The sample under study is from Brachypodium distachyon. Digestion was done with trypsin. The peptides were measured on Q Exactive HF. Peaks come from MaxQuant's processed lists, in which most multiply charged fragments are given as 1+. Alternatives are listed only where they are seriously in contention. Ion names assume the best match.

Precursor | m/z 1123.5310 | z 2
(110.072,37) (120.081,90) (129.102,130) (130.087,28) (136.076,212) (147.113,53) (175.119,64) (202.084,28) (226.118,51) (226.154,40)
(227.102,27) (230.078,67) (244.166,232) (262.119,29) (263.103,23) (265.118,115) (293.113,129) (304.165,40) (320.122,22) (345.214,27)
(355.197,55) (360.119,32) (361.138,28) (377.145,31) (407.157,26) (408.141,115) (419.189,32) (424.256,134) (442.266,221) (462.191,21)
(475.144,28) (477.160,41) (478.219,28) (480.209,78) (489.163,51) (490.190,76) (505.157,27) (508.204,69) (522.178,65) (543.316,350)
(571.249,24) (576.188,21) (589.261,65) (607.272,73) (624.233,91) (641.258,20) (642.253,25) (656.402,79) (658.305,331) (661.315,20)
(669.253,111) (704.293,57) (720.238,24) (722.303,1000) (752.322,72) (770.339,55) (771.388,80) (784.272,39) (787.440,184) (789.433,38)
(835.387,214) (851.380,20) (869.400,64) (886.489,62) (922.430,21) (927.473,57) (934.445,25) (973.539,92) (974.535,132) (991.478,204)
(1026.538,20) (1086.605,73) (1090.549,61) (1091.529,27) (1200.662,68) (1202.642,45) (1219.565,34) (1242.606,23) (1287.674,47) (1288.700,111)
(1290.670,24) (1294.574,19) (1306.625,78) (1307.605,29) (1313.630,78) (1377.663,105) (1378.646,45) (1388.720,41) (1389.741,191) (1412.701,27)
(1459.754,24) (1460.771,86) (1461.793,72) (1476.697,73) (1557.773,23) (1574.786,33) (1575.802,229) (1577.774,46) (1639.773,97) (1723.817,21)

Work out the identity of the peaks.
y(1) +K at 147.113; y(4) +DES at 478.219; y(6) +PM(+15.99) at 722.303; y(7) +I at 835.387; y(8) +V at 934.445; y(9) +G at 991.478; y(10) +V at 1090.549; y(11) +E at 1219.565; y(12) +S at 1306.625; y(13) +A at 1377.663; y(14) +V at 1476.697; y(15) +Y at 1639.773; b(4) at 361.138; b(5) +F at 508.204; b(6) +V at 607.272; b(7) +Y at 770.339; b(8) +V at 869.400; y(1)-H2O at 129.102; y(1)-NH3 at 130.087; y(6)-CH4SO at 658.305; y(6)-H2O at 704.293; y(7)-CH4SO at 771.388; y(9)-CH4SO at 927.473; y(15)-CH4SO at 1575.802; b(5)-H2O at 490.190; b(6)-H2O at 589.261; b(7)-H2O at 752.322; b(8)-H2O at 851.380; b(9)-H2O at 922.430; b(13)-H2O at 1294.574; a(5) at 480.209; prec-CH4SO++ at 1091.529; internal GFV at 304.165; internal DGF at 320.122; internal SDGF at 407.157; internal PM(+15.99)DE at 489.163; imm F at 120.081; imm Y at 136.076

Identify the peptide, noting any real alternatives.
TSDGFVYVASEVGVIPM(+15.99)DESK (prob. 0.99)